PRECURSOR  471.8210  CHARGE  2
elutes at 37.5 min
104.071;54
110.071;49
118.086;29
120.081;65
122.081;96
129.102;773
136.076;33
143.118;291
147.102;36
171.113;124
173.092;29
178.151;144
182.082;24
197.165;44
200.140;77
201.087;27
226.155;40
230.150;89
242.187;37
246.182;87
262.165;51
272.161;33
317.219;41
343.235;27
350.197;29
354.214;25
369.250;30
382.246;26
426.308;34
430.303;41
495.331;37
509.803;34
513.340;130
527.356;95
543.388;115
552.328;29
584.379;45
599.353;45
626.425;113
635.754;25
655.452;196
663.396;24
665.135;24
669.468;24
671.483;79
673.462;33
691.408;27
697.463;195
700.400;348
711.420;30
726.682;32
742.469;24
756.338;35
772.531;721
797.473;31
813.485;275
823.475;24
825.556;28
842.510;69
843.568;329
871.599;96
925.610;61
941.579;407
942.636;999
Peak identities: y1 +V (118.09) | y2 +K (246.18) | y3 +A (317.22) | y4 +I (430.30) | y5 +I (543.39) | y6 +K (671.48) | y7 +T (772.53) | y8 +V (871.60) | b2 +AV (171.11) | b3 +T (272.16) | b5 +KI (513.34) | b6 +I (626.43) | b7 +A (697.46) | b8 +K (825.56) | b4-H2O (382.25) | b5-H2O (495.33) | a2 (143.12) | a7 (669.47) | p (942.64) | internal-TKI (343.24) | internal-KIIA (426.31)
Match: AVTKIIAKV (confident)
Mods: none
Backbone bonds with an ion: 8 of 8
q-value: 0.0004
Protein match: Alpha-aminoadipic semialdehyde dehydrogenase (ALDH7A1, P49419)
Taxon: Homo sapiens
Precursor neutral mass: 941.627 Da

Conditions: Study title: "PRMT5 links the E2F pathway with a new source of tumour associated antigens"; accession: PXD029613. organism=Homo sapiens. Conditions of this sample: strain: HCT116; material: colon cancer cells. No protease was added before measurement. Spectra from Orbitrap Fusion Lumos.